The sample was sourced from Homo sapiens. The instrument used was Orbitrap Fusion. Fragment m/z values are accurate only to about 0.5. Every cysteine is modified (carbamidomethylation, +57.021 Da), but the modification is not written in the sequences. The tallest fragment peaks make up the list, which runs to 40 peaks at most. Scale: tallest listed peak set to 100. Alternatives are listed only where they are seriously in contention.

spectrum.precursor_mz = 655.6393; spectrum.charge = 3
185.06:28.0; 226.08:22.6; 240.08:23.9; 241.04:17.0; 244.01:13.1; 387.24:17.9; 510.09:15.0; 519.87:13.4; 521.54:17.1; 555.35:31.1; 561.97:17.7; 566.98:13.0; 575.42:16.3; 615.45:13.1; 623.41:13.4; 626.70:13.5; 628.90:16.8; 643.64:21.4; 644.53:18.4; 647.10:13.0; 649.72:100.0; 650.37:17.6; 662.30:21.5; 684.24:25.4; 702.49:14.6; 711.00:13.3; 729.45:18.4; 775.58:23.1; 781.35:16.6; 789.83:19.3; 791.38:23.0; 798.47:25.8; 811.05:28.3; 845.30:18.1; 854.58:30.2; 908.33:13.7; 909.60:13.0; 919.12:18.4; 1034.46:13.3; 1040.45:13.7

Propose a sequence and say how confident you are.
QEEER(+10.01)QDGGQNESFK(+8.01)R(+10.01) (99%)

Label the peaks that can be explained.
- 185.06: y1
- 240.08: b2-H2O
- 387.24: b3
- 555.35: y4
- 575.42: b10-H2O^2+
- 649.72: precursor-H2O^3+
- 684.24: y5
- 789.83: y13^2+
- 798.47: y6
- 854.58: y14^2+
- 908.33: b7-NH3 or y7-H2O
- 919.12: y15^2+
- 1040.45: y9